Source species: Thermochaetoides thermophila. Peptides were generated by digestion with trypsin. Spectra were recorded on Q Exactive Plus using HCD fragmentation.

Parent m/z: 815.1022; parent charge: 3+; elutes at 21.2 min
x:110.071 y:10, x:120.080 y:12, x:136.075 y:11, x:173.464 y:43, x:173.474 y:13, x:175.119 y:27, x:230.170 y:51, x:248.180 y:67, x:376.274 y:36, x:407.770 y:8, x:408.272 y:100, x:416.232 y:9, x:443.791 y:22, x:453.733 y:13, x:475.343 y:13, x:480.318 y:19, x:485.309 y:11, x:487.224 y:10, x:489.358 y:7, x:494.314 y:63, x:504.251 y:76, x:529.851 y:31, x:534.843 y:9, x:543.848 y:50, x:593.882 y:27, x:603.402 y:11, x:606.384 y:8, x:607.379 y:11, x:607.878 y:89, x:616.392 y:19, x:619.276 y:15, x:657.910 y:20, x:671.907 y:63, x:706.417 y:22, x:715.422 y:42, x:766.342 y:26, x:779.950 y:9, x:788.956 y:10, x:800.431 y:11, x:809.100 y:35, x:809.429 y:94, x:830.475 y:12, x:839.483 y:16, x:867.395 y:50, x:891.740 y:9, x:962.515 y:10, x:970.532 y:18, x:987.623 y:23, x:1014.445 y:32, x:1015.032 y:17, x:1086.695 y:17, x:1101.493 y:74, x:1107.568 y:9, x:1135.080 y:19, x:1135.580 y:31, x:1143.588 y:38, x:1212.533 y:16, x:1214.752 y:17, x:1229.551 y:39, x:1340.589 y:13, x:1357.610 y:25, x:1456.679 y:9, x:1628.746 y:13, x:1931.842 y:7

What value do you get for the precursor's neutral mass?
2442.285 Da. Working: subtract the proton mass 1.00728 from the m/z, then multiply by 3.

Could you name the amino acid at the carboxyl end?
It is arginine (R).

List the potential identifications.
(+229.16)-LK(+229.16)DATVQQSFTFDNTNR - almost certain, 99%

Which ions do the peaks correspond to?
120.080 = F immonium, 175.119 = y1, 230.170 = tag ion, 408.272 = b3++, 443.791 = b4++, 485.309 = b5-H2O++, 487.224 = y4-NH3, 494.314 = b5++, 504.251 = y4, 534.843 = b6-H2O++, 543.848 = b6++, 607.878 = b7++, 619.276 = y5, 671.907 = b8++, 706.417 = b9-H2O++, 715.422 = b9++, 766.342 = y6, 779.950 = b10-H2O++, 788.956 = b10++, 809.100 = parent-H2O+++, 809.429 = parent-NH3+++, 830.475 = b11-H2O++, 839.483 = b11++, 867.395 = y7, 970.532 = b13++, 987.623 = b5, 1086.695 = b6, 1101.493 = y9, 1212.533 = y10-NH3, 1214.752 = b7, 1229.551 = y10, 1340.589 = y11-NH3, 1357.610 = y11, 1456.679 = y12

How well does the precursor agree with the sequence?
Calculation gives m/z 815.1042, hence an error of -2.5 ppm.

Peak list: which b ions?
b3, b4, b5, b6, b7, b8, b9, b10, b11 and b13.

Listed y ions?
y1, y4, y5, y6, y7, y9, y10, y11 and y12.

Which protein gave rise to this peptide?
P68 RBP/TagC-like beta-propeller domain-containing protein (CTHT_0065190, G0SG64, Chaetomium thermophilum), residues 43 to 59.